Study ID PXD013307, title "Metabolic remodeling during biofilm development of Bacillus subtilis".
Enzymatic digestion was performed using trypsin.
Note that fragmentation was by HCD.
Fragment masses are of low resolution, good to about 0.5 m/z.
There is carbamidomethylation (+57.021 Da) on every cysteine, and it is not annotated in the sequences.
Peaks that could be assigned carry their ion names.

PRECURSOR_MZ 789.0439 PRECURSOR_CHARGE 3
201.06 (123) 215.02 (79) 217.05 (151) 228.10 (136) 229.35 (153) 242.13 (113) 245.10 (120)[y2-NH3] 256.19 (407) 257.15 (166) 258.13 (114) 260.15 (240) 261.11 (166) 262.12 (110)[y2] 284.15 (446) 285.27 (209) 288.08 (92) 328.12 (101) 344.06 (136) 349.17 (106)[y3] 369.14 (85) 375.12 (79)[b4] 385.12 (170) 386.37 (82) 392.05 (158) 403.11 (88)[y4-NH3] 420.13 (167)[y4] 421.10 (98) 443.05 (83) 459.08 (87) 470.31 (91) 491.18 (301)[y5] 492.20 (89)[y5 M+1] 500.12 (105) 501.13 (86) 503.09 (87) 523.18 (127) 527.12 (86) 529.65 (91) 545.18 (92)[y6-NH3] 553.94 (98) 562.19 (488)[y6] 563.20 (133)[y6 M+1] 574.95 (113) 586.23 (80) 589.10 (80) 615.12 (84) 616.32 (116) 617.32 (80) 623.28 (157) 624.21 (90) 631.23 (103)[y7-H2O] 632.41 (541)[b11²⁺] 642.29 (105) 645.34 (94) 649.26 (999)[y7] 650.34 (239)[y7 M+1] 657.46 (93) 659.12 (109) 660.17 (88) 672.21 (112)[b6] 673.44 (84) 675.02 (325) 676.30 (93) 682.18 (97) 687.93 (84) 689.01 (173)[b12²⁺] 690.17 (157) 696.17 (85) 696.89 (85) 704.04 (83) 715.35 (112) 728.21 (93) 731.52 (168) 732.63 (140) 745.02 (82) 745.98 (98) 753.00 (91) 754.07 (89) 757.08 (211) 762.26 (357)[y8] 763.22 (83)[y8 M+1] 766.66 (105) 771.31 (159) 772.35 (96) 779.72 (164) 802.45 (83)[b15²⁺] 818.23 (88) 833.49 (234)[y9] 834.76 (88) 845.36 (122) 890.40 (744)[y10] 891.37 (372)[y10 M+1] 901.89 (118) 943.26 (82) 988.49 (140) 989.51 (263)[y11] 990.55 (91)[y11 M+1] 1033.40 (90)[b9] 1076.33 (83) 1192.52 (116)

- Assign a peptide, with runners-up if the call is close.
  STGECHTFLDDIVGAISAAASSR
Reliability: very strong, 99%
Alternatives: none found

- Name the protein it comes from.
  Uncharacterized protein YutG (yutG, O32124), residues 135 to 157.

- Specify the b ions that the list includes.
  b4, b6, b9, b11, b12 and b15.

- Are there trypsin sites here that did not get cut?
  None were missed.